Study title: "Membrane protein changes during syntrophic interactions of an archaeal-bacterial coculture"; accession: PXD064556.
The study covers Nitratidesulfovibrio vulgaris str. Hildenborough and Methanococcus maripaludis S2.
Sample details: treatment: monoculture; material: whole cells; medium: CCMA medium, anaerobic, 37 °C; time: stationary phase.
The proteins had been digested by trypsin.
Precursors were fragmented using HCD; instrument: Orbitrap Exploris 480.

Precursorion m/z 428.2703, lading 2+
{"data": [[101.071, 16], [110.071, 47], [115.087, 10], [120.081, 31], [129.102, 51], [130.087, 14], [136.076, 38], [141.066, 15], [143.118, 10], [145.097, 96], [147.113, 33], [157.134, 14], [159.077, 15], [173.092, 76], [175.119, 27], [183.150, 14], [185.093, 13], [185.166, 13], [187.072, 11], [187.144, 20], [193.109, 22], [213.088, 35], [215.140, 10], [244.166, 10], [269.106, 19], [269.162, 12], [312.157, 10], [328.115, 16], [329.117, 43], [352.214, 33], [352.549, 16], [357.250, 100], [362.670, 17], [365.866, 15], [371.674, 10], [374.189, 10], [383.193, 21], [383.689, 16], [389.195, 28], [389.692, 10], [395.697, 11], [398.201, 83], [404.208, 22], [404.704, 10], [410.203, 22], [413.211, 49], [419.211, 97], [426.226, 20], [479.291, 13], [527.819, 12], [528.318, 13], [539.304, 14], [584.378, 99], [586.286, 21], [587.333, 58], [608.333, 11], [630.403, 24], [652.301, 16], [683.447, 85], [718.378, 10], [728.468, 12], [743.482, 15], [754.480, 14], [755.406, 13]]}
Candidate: TAVGGIPIK - high, 99%
Formula: C39H70N10O11
Intensity explained: 33%
Backbone bonds with an ion: 5 of 8
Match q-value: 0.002
Observed mass: 854.526 Da
Cleavage: one end was not made by the enzyme
Order not shown by the fragments: G4-I6, P7-I8
Peak identities:
mz,ion
129.102,y1-H2O
130.087,y1-NH3
145.097,a2
147.113,y1
173.092,b2
244.166,a3
357.250,y3
584.378,y6
683.447,y7
754.480,y8